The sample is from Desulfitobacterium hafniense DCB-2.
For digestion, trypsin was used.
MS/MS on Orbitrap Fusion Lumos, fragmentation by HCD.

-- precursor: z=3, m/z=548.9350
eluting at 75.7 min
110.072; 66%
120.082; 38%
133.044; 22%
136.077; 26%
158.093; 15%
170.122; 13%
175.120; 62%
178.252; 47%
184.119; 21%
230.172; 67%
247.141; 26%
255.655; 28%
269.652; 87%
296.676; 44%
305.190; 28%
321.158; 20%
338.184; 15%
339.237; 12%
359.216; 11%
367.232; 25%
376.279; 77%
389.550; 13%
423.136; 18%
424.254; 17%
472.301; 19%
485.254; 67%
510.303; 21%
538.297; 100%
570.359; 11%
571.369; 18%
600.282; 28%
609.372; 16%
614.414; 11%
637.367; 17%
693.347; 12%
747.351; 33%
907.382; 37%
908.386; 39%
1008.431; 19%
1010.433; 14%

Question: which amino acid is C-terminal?
R, that is, arginine.

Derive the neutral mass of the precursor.
First m/z − 1.00728, then × 3: 1643.783 Da.

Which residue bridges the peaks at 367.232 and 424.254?
Gap of 57.022 observed, consistent with residue mass 57.021 for glycine (G).

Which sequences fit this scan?
[+229.1629]-HGNVTC[+57.0215]FDFYR
Reliability: confident

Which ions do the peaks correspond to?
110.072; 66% immonium H
120.082; 38% immonium F
133.044; 22% immonium C(cam)
136.077; 26% immonium Y
158.093; 15% y1-NH3
170.122; 13% ?
175.120; 62% y1
178.252; 47% ?
184.119; 21% b1 2+
230.172; 67% cleaved tag
247.141; 26% ?
255.655; 28% ?
269.652; 87% b3 2+
296.676; 44% ?
305.190; 28% ?
321.158; 20% y2-NH3
338.184; 15% y2
339.237; 12% a1
359.216; 11% ?
367.232; 25% b1
376.279; 77% ?
389.550; 13% ?
423.136; 18% internal-C[+57.0215]FD
424.254; 17% b2
472.301; 19% ?
485.254; 67% y3
510.303; 21% a3
538.297; 100% b3
570.359; 11% ?
571.369; 18% ?
600.282; 28% y4
609.372; 16% a4
614.414; 11% ?
637.367; 17% b4
693.347; 12% ?
747.351; 33% y5
907.382; 37% y6
908.386; 39% y6 isotope
1008.431; 19% y7
1010.433; 14% ?

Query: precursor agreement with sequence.
The expected m/z is 548.9312, making the error +6.9 ppm.